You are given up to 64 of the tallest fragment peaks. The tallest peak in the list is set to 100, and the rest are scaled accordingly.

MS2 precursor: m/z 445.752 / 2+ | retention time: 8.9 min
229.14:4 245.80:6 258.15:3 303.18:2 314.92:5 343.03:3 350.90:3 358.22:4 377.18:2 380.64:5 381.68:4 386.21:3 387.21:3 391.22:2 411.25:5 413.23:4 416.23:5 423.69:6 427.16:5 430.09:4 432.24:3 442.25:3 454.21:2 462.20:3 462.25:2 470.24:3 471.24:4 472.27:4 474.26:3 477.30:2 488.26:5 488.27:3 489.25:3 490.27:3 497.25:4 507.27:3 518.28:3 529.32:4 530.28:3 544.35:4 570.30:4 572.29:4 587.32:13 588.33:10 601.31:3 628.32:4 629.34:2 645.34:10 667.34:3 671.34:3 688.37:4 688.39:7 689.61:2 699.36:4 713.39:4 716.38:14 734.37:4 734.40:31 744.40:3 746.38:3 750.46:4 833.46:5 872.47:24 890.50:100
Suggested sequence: RFVGQGAR (99%)
Mods: none; Chemical formula: C38H63N15O10; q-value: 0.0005; Protein match: Phosphoglycolate phosphatase (cbbZ, Q57DC1); Location: 48-55; Protein's organism: Brucella abortus
Labelled peaks: y3 303.18; b3-NH3 386.21; b4-H2O 442.25; y5-NH3 471.24; y5 488.26; y6-NH3 570.30; y6 587.32; b5 588.33; b6-NH3 628.32; b6 645.34; a7 688.39; b7-NH3 699.36; b7 716.38; y7 734.40

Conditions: Sample organism: Brucella abortus. Cleavage enzyme: trypsin. The mass spectrometer was timsTOF Pro.